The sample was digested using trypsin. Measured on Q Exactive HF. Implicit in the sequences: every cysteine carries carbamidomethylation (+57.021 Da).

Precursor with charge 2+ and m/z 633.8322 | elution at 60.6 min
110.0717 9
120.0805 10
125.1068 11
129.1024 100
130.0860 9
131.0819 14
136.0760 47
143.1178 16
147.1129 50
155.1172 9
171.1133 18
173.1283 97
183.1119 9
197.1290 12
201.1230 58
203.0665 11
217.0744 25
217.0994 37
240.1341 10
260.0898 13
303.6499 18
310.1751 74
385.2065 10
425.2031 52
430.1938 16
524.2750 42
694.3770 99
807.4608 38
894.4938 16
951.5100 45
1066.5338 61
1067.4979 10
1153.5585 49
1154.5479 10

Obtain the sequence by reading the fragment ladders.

Precursor: m/z 633.8322; charge: 2+; neutral mass: 1265.650 Da.

In the y series, reading runs from the C-terminus and begins at water plus a proton (19.018):
y1 147.1129: +128.0951 = K
y2 310.1751: +163.0622 = Y
y3 425.2031: +115.0280 = D
y4 524.2750: +99.0719 = V
y6 694.3770: +170.1020 = possibly A + V, or G + L/I (order not shown)
y7 807.4608: +113.0838 = L/I
y8 894.4938: +87.0330 = S
y9 951.5100: +57.0162 = G
y10 1066.5338: +115.0238 = D
The gap from the last y ion to the whole peptide (MH+) is 200.12, which corresponds to possibly L/I + S, or T + V (order not shown)

So far the sequence reads (200.12 Da)DGSL(170.1020 Da)VDYK, with masses in place of the unread parts. Read L as L or I.

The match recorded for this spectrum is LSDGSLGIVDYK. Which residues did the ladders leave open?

200.12: LS, 200.116 by calculation
170.1020: GI, 170.106 by calculation
Total: 1265.650 Da calculated, 1265.650 Da from the precursor.

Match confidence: 99%
Peaks accounted for: 147.1129 (y1+), 310.1751 (y2+), 425.2031 (y3+), 524.2750 (y4+), 694.3770 (y6+), 807.4608 (y7+), 894.4938 (y8+), 951.5100 (y9+), 1066.5338 (y10+), 201.1230 (b2+), 129.1024 (y1-H2O+), 130.0860 (y1-NH3+), 183.1119 (b2-H2O+), 173.1283 (a2+), 143.1178 (internal LG-CO), 171.1133 (internal LG), 203.0665 (internal SD), 260.0898 (internal SDG), 385.2065 (internal GIVD), 136.0760 (Y immonium)